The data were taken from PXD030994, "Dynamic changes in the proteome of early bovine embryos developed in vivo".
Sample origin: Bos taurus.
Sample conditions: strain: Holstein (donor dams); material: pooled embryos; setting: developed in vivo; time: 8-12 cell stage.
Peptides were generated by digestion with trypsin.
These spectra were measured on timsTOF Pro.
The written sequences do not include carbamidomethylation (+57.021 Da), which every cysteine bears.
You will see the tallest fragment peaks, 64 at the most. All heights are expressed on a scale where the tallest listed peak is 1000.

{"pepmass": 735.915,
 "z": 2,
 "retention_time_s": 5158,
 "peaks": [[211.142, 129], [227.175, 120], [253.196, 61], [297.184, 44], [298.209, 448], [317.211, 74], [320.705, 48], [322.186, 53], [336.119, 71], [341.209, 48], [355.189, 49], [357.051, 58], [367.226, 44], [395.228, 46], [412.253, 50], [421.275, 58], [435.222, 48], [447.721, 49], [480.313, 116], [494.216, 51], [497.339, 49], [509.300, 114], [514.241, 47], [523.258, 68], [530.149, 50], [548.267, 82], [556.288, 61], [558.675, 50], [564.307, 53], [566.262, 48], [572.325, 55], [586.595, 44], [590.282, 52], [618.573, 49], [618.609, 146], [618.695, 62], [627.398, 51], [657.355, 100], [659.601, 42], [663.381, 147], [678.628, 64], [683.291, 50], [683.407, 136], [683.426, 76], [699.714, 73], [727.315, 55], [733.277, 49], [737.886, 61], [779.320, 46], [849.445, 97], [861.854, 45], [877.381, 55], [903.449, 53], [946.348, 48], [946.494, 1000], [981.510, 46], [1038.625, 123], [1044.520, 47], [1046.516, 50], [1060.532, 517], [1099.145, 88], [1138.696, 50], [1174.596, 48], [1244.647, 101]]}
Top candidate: LLALNPDAVELFR
Reliability: 0.99
Next best: -
Mods: none; Formula: C68H111N17O19; Calculated mass: 1469.8242 Da; Bonds covered: 8 of 12; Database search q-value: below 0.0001; Species: Bos taurus; Precursor neutral mass: 1469.815 Da; Stretches of unproven order: D7-A8, E10-L11, F12-R13
Interpreted peaks: y(8) 946.49, y(9) 1060.53, b(3) 298.21, y(5) 663.38, b(2) 227.18, y(11) 1244.65, y(7) 849.45, y(2) 322.19, y(4) 564.31, LALN internal 412.25